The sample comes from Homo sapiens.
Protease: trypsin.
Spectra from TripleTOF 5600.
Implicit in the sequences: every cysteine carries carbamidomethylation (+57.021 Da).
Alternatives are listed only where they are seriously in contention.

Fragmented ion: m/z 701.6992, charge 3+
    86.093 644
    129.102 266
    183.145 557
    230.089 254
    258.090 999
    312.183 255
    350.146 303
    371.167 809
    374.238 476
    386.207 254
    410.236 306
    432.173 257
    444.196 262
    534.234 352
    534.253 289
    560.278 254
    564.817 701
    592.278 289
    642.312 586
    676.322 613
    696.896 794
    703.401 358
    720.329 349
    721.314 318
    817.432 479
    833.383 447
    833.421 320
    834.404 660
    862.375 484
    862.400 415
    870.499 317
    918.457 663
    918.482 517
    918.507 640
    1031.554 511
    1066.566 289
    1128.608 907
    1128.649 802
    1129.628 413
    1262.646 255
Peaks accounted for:
mz,ion
374.238,y3 +VQK
817.432,y7
918.482,y8 +T
1031.554,y9 +L
1128.608,y10 +P
564.817,y10++
676.322,b6
862.400,b7 +W
129.102,y1-H2O
432.173,internal TDSQ
534.234,internal PCIY
86.093,imm(L/I)
Interpretation: AAPCIYWLPLTDSQIVQK - fairly confident, 90%
Calculated mass: 2102.0870 Da
Error: -5.4 ppm
Matched intensity: 33%
Backbone bonds with an ion: 7 of 17
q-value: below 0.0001
Protein match: Apoptotic chromatin condensation inducer in the nucleus (ACIN1, Q9UKV3)